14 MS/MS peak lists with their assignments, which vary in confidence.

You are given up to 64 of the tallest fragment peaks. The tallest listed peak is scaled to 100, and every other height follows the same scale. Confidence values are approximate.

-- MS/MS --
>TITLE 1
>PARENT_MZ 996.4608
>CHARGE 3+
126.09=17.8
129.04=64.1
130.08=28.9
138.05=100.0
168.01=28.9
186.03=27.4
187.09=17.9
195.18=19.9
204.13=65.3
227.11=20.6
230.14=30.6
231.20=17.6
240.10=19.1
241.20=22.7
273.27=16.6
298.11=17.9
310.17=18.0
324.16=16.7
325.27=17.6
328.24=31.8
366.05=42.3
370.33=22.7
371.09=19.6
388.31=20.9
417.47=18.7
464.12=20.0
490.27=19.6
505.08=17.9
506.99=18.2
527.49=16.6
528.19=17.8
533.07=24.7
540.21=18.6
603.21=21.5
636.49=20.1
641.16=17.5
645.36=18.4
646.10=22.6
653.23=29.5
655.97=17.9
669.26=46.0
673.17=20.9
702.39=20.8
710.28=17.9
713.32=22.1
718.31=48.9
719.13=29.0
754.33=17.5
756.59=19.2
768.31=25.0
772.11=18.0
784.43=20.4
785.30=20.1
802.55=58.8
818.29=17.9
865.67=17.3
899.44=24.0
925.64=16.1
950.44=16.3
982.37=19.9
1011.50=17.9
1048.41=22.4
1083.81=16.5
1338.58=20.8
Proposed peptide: none found

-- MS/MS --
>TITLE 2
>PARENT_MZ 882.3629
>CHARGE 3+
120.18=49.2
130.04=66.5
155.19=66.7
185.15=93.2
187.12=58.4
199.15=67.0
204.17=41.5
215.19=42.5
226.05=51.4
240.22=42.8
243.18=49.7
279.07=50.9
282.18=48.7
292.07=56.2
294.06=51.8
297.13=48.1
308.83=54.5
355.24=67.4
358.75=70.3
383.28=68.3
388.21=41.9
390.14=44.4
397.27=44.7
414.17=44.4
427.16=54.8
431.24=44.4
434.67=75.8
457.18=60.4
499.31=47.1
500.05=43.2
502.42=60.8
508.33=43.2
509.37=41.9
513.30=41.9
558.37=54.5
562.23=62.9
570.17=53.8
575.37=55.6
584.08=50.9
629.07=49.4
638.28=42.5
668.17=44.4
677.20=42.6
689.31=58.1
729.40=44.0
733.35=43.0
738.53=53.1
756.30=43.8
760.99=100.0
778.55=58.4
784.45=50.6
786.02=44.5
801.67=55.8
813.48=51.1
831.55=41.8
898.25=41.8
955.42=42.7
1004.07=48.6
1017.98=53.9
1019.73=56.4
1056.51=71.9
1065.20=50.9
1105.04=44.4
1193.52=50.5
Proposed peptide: none found

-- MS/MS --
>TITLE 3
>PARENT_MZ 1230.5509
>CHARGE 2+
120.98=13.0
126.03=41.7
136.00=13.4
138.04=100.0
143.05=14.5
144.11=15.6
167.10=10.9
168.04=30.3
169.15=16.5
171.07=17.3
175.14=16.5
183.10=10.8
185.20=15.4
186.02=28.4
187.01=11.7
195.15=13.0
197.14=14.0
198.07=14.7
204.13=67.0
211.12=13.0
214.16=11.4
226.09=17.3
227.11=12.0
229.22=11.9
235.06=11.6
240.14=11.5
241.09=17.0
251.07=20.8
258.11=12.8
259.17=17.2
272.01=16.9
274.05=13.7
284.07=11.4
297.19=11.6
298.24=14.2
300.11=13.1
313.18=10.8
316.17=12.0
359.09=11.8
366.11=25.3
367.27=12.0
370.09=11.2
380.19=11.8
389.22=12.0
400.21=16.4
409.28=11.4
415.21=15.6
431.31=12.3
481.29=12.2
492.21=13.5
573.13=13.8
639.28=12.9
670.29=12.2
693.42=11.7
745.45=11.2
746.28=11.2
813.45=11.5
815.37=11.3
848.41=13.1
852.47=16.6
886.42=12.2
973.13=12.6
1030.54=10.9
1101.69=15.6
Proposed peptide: unknown

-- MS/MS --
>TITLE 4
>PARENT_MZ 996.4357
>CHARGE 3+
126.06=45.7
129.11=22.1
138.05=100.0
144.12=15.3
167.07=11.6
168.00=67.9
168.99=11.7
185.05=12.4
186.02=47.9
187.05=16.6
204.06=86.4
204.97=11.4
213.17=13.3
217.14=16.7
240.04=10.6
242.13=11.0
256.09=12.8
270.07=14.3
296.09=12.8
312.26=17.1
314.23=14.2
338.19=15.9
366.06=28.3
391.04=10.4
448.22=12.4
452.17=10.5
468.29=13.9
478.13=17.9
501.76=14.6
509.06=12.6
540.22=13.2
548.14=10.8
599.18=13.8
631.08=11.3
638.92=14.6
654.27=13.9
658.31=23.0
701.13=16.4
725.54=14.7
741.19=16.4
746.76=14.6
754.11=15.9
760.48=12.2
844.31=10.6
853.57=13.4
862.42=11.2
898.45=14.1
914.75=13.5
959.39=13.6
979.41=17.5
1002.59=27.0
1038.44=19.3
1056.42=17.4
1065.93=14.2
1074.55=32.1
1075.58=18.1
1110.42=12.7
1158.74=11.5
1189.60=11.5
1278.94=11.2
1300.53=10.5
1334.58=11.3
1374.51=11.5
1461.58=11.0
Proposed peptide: unknown

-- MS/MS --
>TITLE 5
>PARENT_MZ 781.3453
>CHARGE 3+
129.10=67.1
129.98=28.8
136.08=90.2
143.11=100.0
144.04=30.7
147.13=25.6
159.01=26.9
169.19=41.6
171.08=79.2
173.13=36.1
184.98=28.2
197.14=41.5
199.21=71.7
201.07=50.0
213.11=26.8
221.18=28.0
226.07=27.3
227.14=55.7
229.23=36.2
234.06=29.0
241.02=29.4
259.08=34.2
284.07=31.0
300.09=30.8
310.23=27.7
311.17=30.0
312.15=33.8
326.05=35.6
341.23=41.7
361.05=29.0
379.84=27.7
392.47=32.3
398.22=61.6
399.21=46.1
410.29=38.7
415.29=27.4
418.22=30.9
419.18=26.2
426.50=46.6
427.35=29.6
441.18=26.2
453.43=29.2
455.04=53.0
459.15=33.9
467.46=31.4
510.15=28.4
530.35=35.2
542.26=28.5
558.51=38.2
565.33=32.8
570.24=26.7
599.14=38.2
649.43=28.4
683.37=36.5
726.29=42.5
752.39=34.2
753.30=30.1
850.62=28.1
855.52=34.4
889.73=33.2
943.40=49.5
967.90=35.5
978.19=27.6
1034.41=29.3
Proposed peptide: no peptide assigned

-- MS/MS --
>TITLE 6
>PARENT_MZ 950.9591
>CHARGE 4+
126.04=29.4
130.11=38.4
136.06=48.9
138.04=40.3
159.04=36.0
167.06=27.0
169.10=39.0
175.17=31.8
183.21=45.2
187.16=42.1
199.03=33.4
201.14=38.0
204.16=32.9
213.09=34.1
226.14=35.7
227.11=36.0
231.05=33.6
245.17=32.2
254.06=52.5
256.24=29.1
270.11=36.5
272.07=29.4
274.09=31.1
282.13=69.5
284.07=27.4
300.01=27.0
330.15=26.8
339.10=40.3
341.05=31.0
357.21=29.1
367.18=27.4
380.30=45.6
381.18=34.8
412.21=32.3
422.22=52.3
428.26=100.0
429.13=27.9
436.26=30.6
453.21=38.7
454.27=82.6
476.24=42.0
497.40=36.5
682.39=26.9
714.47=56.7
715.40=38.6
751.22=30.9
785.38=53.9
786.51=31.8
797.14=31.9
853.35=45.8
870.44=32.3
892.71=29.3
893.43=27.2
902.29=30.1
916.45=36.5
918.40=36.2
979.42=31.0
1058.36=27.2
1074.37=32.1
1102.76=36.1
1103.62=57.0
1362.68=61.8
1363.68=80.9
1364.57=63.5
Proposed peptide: no peptide assigned

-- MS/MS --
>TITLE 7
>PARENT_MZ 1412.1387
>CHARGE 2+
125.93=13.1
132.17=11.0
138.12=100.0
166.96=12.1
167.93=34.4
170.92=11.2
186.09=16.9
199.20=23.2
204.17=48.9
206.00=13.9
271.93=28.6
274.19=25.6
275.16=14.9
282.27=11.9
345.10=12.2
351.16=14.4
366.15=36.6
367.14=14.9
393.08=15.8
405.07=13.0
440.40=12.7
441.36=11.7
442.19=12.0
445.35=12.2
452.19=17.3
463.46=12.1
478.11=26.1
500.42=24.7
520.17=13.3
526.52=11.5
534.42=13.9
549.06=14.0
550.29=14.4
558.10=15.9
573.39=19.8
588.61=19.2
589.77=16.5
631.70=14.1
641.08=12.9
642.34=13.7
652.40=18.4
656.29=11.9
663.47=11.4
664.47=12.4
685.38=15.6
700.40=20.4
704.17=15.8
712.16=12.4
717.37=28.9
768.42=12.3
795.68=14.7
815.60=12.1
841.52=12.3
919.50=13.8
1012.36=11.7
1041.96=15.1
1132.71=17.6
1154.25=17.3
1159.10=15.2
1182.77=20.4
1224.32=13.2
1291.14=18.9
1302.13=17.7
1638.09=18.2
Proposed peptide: unknown

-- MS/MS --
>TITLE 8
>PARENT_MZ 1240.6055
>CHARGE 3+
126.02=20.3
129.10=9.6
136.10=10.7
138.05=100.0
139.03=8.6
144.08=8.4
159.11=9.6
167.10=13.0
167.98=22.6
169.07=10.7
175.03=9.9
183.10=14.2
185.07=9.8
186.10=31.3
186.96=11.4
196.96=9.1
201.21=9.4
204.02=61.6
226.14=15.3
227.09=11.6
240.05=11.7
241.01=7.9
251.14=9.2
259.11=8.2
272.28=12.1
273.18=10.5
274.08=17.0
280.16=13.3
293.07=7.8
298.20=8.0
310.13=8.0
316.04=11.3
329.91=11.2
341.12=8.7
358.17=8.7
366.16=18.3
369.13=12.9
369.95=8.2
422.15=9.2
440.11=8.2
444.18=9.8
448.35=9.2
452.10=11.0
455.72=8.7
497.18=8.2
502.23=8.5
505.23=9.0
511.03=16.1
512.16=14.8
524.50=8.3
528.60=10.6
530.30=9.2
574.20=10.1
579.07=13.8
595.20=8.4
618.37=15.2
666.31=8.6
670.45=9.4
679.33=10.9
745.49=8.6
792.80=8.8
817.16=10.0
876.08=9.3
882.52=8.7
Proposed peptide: not identified

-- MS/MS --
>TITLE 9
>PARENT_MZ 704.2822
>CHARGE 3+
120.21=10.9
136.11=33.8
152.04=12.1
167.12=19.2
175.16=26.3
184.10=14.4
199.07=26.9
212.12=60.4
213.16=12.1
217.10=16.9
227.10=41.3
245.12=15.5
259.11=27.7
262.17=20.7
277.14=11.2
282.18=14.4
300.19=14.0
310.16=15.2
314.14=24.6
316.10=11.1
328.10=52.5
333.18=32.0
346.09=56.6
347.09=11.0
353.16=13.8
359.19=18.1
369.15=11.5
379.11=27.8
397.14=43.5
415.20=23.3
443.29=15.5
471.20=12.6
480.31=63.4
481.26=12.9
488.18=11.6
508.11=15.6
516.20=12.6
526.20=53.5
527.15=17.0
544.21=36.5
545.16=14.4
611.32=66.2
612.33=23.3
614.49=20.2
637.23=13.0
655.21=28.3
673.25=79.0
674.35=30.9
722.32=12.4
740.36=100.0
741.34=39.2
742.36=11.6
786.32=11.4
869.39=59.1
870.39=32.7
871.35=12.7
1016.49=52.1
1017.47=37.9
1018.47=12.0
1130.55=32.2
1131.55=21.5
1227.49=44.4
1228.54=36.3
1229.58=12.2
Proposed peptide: [Acetyl]-SDTS[Phospho]EEIPNFEEMFASR
Conf.: likely
Other candidates: [Acetyl]-S[Phospho]DTSEEIPNFEEMFASR [unlikely]; [Acetyl]-SDT[Phospho]SEEIPNFEEMFASR [unlikely]
Localization is not certain.
Protein: RNA guanine-N7 methyltransferase activating subunit (Ramac, Q9CQY2)
Peak labels for the first candidate:
175.16  y1
262.17  y2
333.18  y3
167.12  y3 2+
480.31  y4
611.32  y5
740.36  y6
869.39  y7
1016.49  y8
1130.55  y9
1227.49  y10
614.49  y10 2+
245.12  b2
346.09  b3
722.32  y6-H2O
227.10  b2-H2O
328.10  b3-H2O
415.20  b4-H3PO4
544.21  b5-H3PO4
673.25  b6-H3PO4
786.32  b7-H3PO4
637.23  b11-H3PO4 2+
217.10  a2
120.21  immonium F
481.26  y4 M+1
545.16  b5-H3PO4 M+1
612.33  y5 M+1
674.35  b6-H3PO4 M+1
741.34  y6 M+1
870.39  y7 M+1
1017.47  y8 M+1
1131.55  y9 M+1
1228.54  y10 M+1

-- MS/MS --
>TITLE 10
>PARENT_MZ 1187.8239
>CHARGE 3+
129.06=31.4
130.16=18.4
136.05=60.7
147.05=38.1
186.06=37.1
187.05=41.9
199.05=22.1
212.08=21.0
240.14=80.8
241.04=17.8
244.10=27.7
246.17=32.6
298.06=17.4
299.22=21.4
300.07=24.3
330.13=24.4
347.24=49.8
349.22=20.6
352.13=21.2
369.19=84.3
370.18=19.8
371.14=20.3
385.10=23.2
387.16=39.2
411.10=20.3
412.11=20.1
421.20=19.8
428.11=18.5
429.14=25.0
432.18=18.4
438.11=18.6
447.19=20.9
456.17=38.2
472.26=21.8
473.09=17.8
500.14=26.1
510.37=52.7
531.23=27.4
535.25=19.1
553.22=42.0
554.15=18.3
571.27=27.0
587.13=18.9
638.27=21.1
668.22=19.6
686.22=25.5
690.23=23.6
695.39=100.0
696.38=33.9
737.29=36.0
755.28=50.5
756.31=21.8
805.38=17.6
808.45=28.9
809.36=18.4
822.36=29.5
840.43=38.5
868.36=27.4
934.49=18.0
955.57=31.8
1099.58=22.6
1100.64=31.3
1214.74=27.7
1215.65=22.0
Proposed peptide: [Ammonia-loss]-QQESDDSLVDY[Phospho]GEGGEGQFNEDGSFIGQYTVK
Conf.: likely
Other candidates: [Ammonia-loss]-QQESDDS[Phospho]LVDYGEGGEGQFNEDGSFIGQYTVK [unlikely]; [Ammonia-loss]-QQESDDSLVDYGEGGEGQFNEDGS[Phospho]FIGQYTVK [unlikely]
Localization is not certain.
Protein: Neurofascin (Nfasc, Q810U3)
Peak labels for the first candidate:
147.05  y1
246.17  y2
347.24  y3
510.37  y4
638.27  y5
695.39  y6
808.45  y7
955.57  y8
1099.58  y10
1214.74  y11
240.14  b2
369.19  b3
456.17  b4
571.27  b5
686.22  b6
129.06  y1-H2O
352.13  b3-NH3
438.11  b4-H2O
553.22  b5-H2O
668.22  b6-H2O
755.28  b7-H2O
868.36  b8-H2O
212.08  a2
136.05  immonium Y
370.18  b3 M+1
696.38  y6 M+1
809.36  y7 M+1
1215.65  y11 M+1

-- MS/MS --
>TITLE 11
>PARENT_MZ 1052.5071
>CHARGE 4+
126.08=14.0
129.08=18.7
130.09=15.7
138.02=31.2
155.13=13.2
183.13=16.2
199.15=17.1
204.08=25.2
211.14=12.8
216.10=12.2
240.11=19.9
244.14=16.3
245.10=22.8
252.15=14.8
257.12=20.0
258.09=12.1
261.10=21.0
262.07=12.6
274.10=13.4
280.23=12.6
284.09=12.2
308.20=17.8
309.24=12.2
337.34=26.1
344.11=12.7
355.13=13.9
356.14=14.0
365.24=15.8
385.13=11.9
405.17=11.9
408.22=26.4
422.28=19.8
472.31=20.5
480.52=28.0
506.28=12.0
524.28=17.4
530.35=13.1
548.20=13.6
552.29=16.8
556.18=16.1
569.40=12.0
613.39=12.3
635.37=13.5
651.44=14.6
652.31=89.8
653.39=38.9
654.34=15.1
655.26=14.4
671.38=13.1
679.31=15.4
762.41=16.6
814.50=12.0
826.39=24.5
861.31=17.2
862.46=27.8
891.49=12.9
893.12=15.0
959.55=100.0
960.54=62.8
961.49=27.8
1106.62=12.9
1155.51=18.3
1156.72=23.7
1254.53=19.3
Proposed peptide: no confident match

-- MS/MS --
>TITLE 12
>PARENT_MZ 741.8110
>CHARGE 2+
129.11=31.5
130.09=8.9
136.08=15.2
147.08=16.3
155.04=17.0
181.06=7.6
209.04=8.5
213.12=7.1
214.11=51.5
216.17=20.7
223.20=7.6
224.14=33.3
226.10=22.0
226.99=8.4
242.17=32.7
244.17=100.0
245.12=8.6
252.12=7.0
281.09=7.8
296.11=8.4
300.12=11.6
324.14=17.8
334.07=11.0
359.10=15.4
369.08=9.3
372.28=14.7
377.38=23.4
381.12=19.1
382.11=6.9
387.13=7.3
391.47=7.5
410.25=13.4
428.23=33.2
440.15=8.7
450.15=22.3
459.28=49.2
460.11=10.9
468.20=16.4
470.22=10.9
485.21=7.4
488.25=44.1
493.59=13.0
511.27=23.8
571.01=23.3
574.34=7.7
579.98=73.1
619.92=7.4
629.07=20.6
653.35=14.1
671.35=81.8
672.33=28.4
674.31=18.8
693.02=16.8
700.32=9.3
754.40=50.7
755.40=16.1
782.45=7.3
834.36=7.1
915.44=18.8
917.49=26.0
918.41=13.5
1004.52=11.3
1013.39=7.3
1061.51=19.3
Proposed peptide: [Ammonia-loss]-QDPGSYT[Phospho]PDSKPK
Conf.: probable
Modifications: ammonia loss on the N-terminus and phosphorylation on T7; Molecular formula: C61H92N15O26P; Precursor error: -0.1 ppm; Cleavages seen: 10 of 12; Protein: Membrane protein MLC1 (Mlc1, Q8VHK5)
Peak labels:
147.08  y1
244.17  y2
372.28  y3
459.28  y4
574.34  y5
671.35  y6
629.07  y11 2+
324.14  b3
381.12  b4
468.20  b5
129.11  y1-H2O
226.10  y2-H2O
653.35  y6-H2O
754.40  y7-H3PO4
834.36  y7-H2O
917.49  y8-H3PO4
1004.52  y9-H3PO4
1061.51  y10-H3PO4
579.98  y11-H3PO4 2+
209.04  b2-H2O
450.15  b5-H2O
1013.39  b10-H3PO4
296.11  a3
440.15  a5
693.02  precursor-H3PO4 2+
136.08  immonium Y
382.11  b4 M+1
460.11  y4 M+1
672.33  y6 M+1
755.40  y7-H3PO4 M+1
918.41  y8-H3PO4 M+1

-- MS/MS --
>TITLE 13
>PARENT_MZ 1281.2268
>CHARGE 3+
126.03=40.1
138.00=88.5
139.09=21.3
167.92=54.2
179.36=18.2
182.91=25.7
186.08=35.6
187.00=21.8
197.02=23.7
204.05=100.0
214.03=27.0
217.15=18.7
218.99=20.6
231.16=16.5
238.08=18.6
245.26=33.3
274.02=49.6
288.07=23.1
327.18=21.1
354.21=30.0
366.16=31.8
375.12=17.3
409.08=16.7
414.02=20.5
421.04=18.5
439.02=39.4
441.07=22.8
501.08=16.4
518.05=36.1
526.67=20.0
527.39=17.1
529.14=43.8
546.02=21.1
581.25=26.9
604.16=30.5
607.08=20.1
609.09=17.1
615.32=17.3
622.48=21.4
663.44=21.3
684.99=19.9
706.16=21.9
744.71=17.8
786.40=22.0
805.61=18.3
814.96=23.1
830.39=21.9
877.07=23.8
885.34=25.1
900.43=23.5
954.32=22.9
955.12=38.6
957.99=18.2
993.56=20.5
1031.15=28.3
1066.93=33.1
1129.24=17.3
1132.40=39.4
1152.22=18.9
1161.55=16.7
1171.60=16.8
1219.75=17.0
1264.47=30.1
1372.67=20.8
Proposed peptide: unknown

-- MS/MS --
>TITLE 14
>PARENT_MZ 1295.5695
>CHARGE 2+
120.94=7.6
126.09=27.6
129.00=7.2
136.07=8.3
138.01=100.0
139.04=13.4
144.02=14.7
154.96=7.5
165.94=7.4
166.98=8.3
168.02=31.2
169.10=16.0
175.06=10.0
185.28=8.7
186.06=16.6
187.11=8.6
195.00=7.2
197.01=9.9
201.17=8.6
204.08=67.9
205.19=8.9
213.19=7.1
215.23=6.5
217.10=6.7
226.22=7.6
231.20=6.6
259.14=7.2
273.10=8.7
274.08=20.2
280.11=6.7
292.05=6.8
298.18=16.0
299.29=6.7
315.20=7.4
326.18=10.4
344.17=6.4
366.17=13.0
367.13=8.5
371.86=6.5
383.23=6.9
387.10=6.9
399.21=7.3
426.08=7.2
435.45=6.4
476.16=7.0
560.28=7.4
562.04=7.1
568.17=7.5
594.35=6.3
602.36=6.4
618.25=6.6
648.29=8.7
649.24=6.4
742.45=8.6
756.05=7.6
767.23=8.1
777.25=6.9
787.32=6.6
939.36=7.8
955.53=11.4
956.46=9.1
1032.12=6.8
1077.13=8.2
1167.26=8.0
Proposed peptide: none found

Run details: The sample comes from Mus musculus. Data were collected on Orbitrap Fusion Lumos. MS2 resolution: low (0.5 m/z tolerance).